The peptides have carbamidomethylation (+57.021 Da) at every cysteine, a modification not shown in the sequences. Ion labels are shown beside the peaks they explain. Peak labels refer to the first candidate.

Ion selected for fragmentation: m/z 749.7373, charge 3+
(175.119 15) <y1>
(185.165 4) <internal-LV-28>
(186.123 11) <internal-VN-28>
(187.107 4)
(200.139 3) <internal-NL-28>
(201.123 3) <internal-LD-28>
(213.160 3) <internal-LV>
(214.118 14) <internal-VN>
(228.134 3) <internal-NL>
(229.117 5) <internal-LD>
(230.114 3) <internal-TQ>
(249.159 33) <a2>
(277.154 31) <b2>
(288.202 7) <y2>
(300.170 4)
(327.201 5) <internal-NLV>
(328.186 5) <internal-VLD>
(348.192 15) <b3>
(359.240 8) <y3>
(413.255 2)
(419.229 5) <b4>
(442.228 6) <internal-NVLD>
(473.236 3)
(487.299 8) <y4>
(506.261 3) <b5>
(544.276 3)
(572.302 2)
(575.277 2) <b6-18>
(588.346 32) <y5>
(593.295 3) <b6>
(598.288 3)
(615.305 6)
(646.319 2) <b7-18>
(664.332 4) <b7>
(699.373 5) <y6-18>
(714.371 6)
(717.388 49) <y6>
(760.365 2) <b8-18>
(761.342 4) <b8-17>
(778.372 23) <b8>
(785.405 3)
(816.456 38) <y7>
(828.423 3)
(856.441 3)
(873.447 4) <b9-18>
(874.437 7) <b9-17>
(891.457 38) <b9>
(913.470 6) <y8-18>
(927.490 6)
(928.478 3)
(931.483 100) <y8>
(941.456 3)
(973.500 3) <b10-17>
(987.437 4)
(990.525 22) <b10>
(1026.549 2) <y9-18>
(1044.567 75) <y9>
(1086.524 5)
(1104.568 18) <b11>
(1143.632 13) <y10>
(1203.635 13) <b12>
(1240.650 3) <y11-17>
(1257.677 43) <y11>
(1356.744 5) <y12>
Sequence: YLAASSANLVNVLDVETQAIR
Probability: 99%
Alternatives: none in contention
PTMs: none
Formula: C98H163N27O33
Bond coverage: 19 of 20
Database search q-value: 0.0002
Precursor neutral mass: 2246.190 Da
Stretches of unproven order: Y1-L2

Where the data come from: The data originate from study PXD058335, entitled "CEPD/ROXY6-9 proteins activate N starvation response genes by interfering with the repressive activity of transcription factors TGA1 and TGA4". Sample from Arabidopsis thaliana. Experimental condition: strain: Col-0; material: root; treatment: biotin 150 µM, 1 h; extract: streptavidin pull-down of biotinylated proteins. Enzyme used for proteolysis: trypsin. Instrument: Q Exactive HF. Processing: isotope clusters collapsed and converted to charge 1; other peaks left as measured.